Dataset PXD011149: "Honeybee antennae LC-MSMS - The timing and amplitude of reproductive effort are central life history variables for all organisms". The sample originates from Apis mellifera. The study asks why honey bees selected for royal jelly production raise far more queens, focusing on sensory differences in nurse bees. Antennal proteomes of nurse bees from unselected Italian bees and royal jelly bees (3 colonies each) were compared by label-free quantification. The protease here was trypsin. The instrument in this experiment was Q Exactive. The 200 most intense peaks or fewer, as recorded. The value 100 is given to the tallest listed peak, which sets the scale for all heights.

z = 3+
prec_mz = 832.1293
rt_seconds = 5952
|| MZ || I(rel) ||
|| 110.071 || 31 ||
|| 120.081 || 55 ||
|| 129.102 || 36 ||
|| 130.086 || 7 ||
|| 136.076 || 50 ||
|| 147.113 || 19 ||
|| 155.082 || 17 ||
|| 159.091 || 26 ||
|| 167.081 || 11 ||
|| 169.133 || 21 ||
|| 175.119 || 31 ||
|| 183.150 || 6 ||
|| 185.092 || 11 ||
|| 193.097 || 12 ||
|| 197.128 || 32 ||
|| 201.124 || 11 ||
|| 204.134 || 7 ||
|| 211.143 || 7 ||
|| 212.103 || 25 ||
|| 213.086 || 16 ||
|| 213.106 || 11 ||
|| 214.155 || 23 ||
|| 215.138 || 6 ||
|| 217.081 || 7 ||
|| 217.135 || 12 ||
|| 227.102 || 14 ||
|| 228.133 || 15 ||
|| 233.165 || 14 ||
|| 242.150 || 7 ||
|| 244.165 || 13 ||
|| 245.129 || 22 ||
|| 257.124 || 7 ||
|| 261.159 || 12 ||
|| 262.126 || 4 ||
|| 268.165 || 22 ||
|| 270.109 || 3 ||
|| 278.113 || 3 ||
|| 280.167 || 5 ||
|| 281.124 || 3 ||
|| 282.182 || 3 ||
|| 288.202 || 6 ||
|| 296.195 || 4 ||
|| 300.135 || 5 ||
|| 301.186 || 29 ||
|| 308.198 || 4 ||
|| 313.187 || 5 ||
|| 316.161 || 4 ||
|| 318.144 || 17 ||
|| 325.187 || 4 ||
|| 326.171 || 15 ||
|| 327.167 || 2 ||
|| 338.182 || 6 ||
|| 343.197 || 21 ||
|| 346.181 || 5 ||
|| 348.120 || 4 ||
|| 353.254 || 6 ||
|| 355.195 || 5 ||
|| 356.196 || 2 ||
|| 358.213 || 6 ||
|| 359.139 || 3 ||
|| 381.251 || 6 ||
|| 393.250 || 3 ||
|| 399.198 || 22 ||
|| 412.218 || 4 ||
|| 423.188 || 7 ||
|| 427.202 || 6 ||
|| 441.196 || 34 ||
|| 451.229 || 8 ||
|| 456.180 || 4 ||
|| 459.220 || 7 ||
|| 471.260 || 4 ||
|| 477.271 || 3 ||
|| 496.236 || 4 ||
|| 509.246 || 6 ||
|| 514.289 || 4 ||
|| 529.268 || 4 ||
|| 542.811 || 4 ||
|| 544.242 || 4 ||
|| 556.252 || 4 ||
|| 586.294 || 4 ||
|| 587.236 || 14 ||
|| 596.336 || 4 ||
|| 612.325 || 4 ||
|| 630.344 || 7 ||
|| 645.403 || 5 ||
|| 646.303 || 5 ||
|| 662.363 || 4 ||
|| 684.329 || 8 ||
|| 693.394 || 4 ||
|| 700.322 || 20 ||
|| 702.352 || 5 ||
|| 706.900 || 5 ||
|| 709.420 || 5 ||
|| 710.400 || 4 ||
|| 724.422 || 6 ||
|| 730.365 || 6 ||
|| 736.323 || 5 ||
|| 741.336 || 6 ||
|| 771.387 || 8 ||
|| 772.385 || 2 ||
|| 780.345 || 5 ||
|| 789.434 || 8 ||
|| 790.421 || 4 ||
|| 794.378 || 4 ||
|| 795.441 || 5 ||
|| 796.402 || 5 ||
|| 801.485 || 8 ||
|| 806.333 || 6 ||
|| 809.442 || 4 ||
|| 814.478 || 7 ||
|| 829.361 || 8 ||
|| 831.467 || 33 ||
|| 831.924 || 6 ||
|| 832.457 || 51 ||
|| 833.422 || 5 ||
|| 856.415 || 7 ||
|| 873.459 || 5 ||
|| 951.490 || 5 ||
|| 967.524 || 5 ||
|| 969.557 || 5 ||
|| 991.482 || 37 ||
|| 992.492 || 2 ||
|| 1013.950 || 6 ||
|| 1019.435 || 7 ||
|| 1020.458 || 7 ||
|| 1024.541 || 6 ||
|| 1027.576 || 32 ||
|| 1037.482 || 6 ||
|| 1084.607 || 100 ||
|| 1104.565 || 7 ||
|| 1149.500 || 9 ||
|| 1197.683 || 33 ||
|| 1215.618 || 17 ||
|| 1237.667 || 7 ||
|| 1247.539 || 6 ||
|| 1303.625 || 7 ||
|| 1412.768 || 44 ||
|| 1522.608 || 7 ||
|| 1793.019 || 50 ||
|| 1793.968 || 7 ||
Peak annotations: y1 +R (175.119), y5 (645.403), y7 +GV (801.485), y9 +PE (1027.576), y9^2 (514.289), y10 +G (1084.607), y10^2 (542.811), y11 +L (1197.683), y13 +SQ (1412.768), y13^2 (706.900), y17 (1793.019), y22^3 (789.434), b2 +QI (242.150), b3 +T (343.197), b6 +DML (702.352), b8 +PG (856.415), b3-18 (325.187), b3-17 (326.171), b4-17 (441.196), b6-18 (684.329), b9-18 (951.490), a2 (214.155), internal LPG (268.165), internal TDM (348.120), internal LPGI (381.251), internal PGIISQ (596.336)
Suggested sequence: QITDMLPGIISQLGPEGVTQLKR [99%]
Modifications: none
Monoisotopic mass: 2493.3625 Da
Intensity explained: 30%
From protein: Transcription factor BTF3 (LOC726620, A0A7M7L6B0)
Residues the ladder does not order: D4-L6, P7-G8, S11-Q12, P15-E16, G17-V18, T19-K22
Probably mixed in: FSTMPFLFC(+57.02)DINNVC(+57.02)HYGNR (3+, m/z 831.37): y3 (346.181), y4 (509.246), y5 (646.303), y6 (806.333)